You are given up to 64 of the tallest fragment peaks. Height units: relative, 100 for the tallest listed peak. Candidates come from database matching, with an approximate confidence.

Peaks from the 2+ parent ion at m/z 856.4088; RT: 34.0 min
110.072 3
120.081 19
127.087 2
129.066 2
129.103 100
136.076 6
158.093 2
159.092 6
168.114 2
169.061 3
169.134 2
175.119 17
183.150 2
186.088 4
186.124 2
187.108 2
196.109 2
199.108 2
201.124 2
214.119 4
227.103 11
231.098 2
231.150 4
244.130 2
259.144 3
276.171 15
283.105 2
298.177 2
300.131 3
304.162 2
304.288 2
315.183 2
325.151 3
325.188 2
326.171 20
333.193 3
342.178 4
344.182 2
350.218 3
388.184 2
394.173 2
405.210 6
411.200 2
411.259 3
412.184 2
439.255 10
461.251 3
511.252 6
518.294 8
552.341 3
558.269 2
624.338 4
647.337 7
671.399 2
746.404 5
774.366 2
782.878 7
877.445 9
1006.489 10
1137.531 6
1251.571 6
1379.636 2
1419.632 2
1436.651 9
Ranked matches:
- FKGQNMEMVELTER: 0.99
Mods: none
Chemical formula: C72H118N20O24S2
Calculated monoisotopic mass: 1710.8069 Da
Error: -2.3 ppm
Cleavages seen: 13 of 13
Stretches of unproven order: none
Peak identities: [(120.081, "imm(F)"), (158.093, "y1-NH3"), (175.119, "y1"), (259.144, "b2-NH3"), (276.171, "b2"), (300.131, "GQN internal"), (304.162, "y2"), (315.183, "b3-H2O"), (326.171, "ELT-H2O internal"), (333.193, "b3"), (344.182, "ELT internal"), (388.184, "y3-NH3"), (405.210, "y3"), (461.251, "b4"), (518.294, "y4"), (558.269, "b5-NH3"), (647.337, "y5"), (746.404, "y6"), (774.366, "y13-NH3++"), (782.878, "y13++"), (877.445, "y7"), (1006.489, "y8"), (1137.531, "y9"), (1251.571, "y10"), (1379.636, "y11"), (1419.632, "y12-NH3"), (1436.651, "y12")]

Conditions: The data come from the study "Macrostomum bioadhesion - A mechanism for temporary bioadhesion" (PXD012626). Biological source: Macrostomum lignano. Conditions of this sample: strain: DV1. Enzymatic digestion was performed using trypsin. The peptide ions were fragmented by HCD; the mass spectrometer was Q Exactive.